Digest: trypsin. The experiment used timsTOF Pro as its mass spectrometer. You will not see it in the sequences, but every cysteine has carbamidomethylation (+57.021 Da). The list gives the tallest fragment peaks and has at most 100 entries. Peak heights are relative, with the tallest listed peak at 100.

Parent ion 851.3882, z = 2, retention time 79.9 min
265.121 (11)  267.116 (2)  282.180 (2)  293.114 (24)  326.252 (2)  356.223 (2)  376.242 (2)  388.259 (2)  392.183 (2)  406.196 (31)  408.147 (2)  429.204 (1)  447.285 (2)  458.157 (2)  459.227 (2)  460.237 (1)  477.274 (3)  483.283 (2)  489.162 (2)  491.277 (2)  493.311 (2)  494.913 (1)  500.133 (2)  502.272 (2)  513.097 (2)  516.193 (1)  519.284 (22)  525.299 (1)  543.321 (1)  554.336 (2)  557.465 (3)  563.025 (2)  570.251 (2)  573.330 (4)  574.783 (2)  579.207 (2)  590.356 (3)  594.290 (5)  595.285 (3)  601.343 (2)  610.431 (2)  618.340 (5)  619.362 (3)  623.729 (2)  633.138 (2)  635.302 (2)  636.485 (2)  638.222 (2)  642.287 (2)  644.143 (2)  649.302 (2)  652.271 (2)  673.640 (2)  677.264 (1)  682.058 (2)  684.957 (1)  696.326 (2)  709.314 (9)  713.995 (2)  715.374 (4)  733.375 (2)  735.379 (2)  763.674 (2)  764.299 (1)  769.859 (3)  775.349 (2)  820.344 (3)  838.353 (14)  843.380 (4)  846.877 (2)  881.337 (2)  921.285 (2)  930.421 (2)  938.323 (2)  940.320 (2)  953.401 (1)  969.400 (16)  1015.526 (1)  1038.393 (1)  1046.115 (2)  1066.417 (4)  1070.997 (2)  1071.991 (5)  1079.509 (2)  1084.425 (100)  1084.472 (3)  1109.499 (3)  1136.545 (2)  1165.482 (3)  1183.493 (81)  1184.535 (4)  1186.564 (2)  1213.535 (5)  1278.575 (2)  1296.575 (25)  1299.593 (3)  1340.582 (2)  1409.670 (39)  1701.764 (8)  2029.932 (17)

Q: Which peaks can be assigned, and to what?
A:
| m/z | ion |
|---|---|
| 265.121 | a2 |
| 293.114 | b2 |
| 406.196 | b3 |
| 429.204 | y4-H2O |
| 459.227 | int(LVDM) |
| 519.284 | b4 |
| 590.356 | a5 |
| 594.290 | y5 |
| 618.340 | b5 |
| 696.326 | y12-H2O^2 |
| 709.314 | y6 |
| 715.374 | b6-H2O |
| 733.375 | b6 |
| 769.859 | y13^2 |
| 820.344 | y7-H2O |
| 838.353 | y7 |
| 969.400 | y8 |
| 1066.417 | y9-H2O |
| 1084.425 | y9 |
| 1165.482 | y10-H2O |
| 1183.493 | y10 |
| 1278.575 | y11-H2O |
| 1296.575 | y11 |
| 1409.670 | y12 |
| 1701.764 | precursor |

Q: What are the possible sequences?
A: YELLVDMEDFEGNK
Assignment confidence: 0.99

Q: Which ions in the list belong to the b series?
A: b2, b3, b4, b5 and b6.

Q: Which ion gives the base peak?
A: It is y9 at m/z 1084.425: the last 9 residues (DMEDFEGNK), charge 1+.